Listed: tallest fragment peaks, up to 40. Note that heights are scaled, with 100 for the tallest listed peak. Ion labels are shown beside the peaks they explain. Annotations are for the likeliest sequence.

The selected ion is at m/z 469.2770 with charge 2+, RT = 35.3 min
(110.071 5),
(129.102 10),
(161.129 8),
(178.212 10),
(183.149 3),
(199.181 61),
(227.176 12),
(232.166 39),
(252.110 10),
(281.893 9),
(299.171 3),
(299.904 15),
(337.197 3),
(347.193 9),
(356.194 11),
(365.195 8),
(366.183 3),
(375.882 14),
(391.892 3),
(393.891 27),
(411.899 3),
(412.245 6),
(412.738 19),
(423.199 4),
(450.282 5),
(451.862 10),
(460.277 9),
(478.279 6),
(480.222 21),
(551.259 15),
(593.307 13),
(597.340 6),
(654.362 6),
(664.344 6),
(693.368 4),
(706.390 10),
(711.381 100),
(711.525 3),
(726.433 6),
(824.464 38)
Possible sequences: unidentified
Observed mass: 936.539 Da

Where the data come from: Species sampled: Macaca mulatta. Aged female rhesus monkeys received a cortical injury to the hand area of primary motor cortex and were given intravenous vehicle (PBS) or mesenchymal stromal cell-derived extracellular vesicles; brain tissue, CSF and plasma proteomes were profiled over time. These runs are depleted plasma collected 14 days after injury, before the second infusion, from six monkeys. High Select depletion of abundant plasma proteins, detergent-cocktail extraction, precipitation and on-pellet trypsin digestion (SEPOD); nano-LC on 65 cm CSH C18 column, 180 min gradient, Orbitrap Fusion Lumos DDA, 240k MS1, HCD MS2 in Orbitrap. Experimental condition: material: depleted plasma; health: cortical injury of primary motor cortex; time: 14 days after injury (before second infusion). The proteins were cleaved with trypsin. These are HCD spectra acquired on Orbitrap Fusion Lumos.